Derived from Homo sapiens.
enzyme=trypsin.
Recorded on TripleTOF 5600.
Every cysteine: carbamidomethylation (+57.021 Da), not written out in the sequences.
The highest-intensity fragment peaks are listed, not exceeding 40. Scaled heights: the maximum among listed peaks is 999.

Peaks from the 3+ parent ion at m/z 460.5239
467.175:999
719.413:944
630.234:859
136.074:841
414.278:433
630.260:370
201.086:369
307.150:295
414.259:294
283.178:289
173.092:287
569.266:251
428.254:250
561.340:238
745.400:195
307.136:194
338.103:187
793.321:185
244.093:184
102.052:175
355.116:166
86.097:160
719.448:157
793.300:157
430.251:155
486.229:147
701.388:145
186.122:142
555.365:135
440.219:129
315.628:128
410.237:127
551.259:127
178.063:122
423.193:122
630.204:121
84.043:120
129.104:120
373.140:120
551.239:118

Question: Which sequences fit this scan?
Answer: ENELTYYCCK [almost certain, 99%]

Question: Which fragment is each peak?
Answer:
| m/z | ion |
|---|---|
| 84.043 | imm. E-H2O |
| 86.097 | imm. L/I |
| 129.104 | y1-H2O+ |
| 136.074 | imm. Y |
| 244.093 | b2+ |
| 315.628 | y4++ |
| 373.140 | b3+ |
| 467.175 | y3+ |
| 486.229 | b4+ |
| 569.266 | b5-H2O+ |
| 630.234 | y4+ |
| 793.300 | y5+ |